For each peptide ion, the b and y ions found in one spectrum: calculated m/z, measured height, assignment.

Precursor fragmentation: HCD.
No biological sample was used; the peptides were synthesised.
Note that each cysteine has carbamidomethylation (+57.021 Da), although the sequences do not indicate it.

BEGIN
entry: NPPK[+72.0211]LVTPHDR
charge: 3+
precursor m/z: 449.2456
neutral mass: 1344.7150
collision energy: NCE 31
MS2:
[175.119,819] [y1]
[212.103,191] [b2]
[214.106,102] [y3^2]
[255.140,14] [b4^2]
[262.632,671] [y4^2]
[290.146,213] [y2]
[313.156,107] [y5^2]
[361.216,15] [b6^2]
[362.690,153] [y6^2]
[419.233,290] [y7^2]
[427.205,243] [y3]
[509.272,111] [b4]
[519.291,188] [y8^2]
[524.258,1000] [y4]
[567.817,729] [y9^2]
[586.309,42] [b10^2]
[616.343,149] [y10^2]
[622.356,83] [b5]
[625.305,363] [y5]
[721.424,68] [b6]
[724.374,143] [y6]
[837.458,292] [y7]
[1037.574,36] [y8]
[1134.627,7] [y9]
END

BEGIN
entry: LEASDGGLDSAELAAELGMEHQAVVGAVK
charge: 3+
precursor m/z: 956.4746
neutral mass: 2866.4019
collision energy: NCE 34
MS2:
[147.113,191] [y1]
[243.134,1000] [b2]
[246.181,146] [y2]
[314.171,240] [b3]
[317.218,56] [y3]
[374.240,294] [y4]
[401.203,53] [b4]
[473.308,207] [y5]
[516.230,102] [b5]
[572.377,106] [y6]
[573.251,40] [b6]
[613.322,52] [y12^2]
[630.273,56] [b7]
[643.414,106] [y7]
[669.864,49] [y13^2]
[734.385,25] [y14^2]
[743.357,27] [b8]
[769.903,64] [y15^2]
[771.472,105] [y8]
[805.422,61] [y16^2]
[858.384,51] [b9]
[861.964,74] [y17^2]
[908.531,179] [y9]
[926.485,88] [y18^2]
[945.416,40] [b10]
[962.004,44] [y19^2]
[1005.520,79] [y20^2]
[1016.453,32] [b11]
[1037.574,115] [y10]
[1063.033,80] [y21^2]
[1119.575,29] [y22^2]
[1145.496,57] [b12]
[1148.086,29] [y23^2]
[1168.614,77] [y11]
[1176.597,39] [y24^2]
[1225.636,407] [y12]
[1234.110,42] [y25^2]
[1313.145,29] [y27^2]
[1338.720,233] [y13]
[1467.762,150] [y14]
[1538.800,222] [y15]
[1609.837,159] [y16]
[1722.921,73] [y17]
[1851.963,39] [y18]
[1923.000,23] [y19]
END

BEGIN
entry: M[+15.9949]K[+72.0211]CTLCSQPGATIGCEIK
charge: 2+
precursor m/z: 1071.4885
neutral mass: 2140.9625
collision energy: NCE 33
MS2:
[147.113,111] [y1]
[260.197,120] [y2]
[348.159,1000] [b2]
[606.292,163] [y5]
[948.482,168] [y9]
END

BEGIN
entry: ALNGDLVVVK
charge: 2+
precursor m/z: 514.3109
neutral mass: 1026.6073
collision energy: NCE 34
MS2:
[147.113,548] [y1]
[185.128,527] [b2]
[246.181,256] [y2]
[345.250,411] [y3]
[444.318,100] [y4]
[557.402,248] [y5]
[729.451,407] [y7]
[843.493,1000] [y8]
END